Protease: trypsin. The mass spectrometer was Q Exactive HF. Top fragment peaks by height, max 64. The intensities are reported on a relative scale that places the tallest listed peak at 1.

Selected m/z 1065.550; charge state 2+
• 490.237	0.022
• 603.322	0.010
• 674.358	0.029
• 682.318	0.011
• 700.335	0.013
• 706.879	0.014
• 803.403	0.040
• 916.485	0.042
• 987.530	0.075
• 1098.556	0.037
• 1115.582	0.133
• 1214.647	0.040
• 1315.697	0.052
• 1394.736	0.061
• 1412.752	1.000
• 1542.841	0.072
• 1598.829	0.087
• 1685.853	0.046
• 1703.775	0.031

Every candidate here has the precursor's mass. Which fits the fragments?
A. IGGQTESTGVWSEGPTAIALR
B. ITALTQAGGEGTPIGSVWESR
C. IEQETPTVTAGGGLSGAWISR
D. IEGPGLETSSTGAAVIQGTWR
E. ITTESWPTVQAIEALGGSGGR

Candidate E. Matched b and y ions: 0 for A, 0 for B, 0 for C, 0 for D and 13 for E.

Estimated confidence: very strong
Fragment matches: 1412.752 = y15, 1115.582 = y12, 1598.829 = y16, 987.530 = y11, 1394.736 = y15-H2O, 1315.697 = y14, 1685.853 = y17, 916.485 = y10, 803.403 = y9, 1214.647 = y13, 1098.556 = y12-NH3, 674.358 = y8, 490.237 = y6, 706.879 = y15 2+, 700.335 = b6-H2O, 603.322 = y7